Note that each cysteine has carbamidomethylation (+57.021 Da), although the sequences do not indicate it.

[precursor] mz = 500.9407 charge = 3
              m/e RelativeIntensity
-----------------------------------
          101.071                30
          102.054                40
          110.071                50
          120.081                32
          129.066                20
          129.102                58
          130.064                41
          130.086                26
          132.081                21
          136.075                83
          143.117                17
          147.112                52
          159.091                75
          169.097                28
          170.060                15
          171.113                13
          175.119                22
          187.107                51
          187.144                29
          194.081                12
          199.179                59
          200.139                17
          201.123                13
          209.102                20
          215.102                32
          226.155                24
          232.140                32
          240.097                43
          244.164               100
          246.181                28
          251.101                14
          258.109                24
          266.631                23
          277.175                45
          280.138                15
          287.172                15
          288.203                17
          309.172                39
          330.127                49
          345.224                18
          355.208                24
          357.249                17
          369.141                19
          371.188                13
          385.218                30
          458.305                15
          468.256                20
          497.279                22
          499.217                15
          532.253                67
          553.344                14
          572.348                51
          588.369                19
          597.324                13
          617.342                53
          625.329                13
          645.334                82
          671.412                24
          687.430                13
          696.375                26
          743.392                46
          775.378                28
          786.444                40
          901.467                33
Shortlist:
1. IRDM(+15.99)IIEQELPK [0.99]
Molecular formula: C65H113N17O21S | Calculated mass: 1499.8018 Da | Error: -1.0 ppm | Share of listed intensity explained: 34% | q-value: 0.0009
Marked peaks: y1 at 147.112 | y2 at 244.164 | y3 at 357.249 | y6 at 743.392 | b3 at 385.218 | b4 at 532.253 | b4^2 at 266.631 | b5 at 645.334 | y1-H2O at 129.102 | y1-NH3 at 130.086 | y2-H2O at 226.155 | y5-NH3 at 597.324 | b4-CH4SO at 468.256 | a5 at 617.342 | IEQ internal at 371.188 | imm Q at 101.071 | imm E at 102.054

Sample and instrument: Protease used: trypsin. Mass spectrometer Q Exactive, fragmentation HCD.